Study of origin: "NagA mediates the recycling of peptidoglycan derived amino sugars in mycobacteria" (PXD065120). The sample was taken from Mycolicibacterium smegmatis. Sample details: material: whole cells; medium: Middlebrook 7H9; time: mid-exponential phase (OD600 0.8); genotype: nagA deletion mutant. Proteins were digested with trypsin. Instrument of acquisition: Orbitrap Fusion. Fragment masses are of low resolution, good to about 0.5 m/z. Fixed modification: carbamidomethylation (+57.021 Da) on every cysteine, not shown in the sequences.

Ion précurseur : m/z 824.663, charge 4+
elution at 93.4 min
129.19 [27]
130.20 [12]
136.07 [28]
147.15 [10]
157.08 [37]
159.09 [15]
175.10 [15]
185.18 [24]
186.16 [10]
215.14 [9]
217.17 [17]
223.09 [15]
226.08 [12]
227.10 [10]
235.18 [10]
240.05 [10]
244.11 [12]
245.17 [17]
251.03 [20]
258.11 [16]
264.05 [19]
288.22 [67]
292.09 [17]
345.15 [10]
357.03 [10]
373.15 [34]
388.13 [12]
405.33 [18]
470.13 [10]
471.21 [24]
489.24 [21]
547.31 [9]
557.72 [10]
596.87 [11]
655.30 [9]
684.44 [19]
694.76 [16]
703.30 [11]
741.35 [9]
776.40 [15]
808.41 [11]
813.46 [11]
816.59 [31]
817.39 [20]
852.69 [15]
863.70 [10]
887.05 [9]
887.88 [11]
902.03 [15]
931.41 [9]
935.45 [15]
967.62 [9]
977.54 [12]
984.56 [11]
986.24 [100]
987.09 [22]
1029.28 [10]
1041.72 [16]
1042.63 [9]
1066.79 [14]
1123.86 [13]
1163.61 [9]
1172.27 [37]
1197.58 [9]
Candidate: QYLTYVGGAPFQPAVAHALNHEDGWVADLR
Chance of being right: 90%
Molecular formula: C151H219N41O43 | Theoretical neutral mass: 3294.6210 Da | Backbone bonds with an ion: 11 of 29
Interpreted peaks:
y1 175.10
y2 288.22
y7 816.59
y8 931.41
y15(2+) 852.69
y16(2+) 902.03
y18(2+) 986.24
y20(2+) 1123.86
y21(2+) 1172.27
b2 292.09
b3 405.33
y1-H2O 157.08
b4-NH3 489.24
b7-NH3 808.41
b9-H2O 935.45
y10 or b11 1197.58
Imm-Y 136.07
Imm-W 159.09
y7 iso1 817.39